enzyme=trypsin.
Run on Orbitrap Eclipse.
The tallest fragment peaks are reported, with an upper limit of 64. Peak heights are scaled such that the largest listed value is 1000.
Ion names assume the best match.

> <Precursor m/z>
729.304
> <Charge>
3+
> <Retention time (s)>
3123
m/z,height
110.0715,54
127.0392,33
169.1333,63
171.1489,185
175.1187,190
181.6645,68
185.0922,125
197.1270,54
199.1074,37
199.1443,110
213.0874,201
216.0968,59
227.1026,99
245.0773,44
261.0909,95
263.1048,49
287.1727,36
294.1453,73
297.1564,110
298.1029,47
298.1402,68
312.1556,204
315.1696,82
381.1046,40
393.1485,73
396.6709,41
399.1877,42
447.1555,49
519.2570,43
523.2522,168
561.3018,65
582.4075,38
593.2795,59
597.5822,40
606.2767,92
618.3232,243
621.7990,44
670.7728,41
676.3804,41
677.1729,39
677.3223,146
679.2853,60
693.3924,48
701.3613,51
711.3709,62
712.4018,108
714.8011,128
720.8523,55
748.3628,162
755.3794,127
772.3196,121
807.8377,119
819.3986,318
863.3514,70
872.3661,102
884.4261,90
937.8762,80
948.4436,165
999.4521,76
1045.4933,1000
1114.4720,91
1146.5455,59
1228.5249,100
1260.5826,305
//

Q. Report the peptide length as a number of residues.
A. It has 20 residues.

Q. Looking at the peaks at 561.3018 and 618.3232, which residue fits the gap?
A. The residue mass of glycine (G) is 57.0215, which matches the gap of 57.0214.

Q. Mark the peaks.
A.
| m/z | ion |
|---|---|
| 175.1187 | y1 +R |
| 561.3018 | y5 |
| 618.3232 | y6 +G |
| 755.3794 | y7 +H |
| 884.4261 | y8 +E |
| 999.4521 | y9 +D |
| 1114.4720 | y10 +D |
| 1228.5249 | y11 +N |
| 679.2853 | y12²⁺ +E |
| 714.8011 | y13²⁺ +A |
| 772.3196 | y14²⁺ +D |
| 807.8377 | y15²⁺ +A |
| 872.3661 | y16²⁺ +E |
| 937.8762 | y17²⁺ +M |
| 213.0874 | b2 +DP |
| 312.1556 | b3 +V |
| 670.7728 | y12-NH3²⁺ |
| 863.3514 | y16-H2O²⁺ |
| 294.1453 | b3-H2O |
| 185.0922 | a2 |
| 216.0968 | GSA internal |
| 447.1555 | MEAD internal |
| 110.0715 | H immonium |

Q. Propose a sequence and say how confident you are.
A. DPVMEADAENDDEHGSALDR [secure, 99%]

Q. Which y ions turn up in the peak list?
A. y1, y5, y6, y7, y8, y9, y10, y11, y12, y13, y14, y15, y16 and y17.

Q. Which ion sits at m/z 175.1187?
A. Ion: y1. m/z: 175.1187. Corresponds to the last residue (R), charge 1+.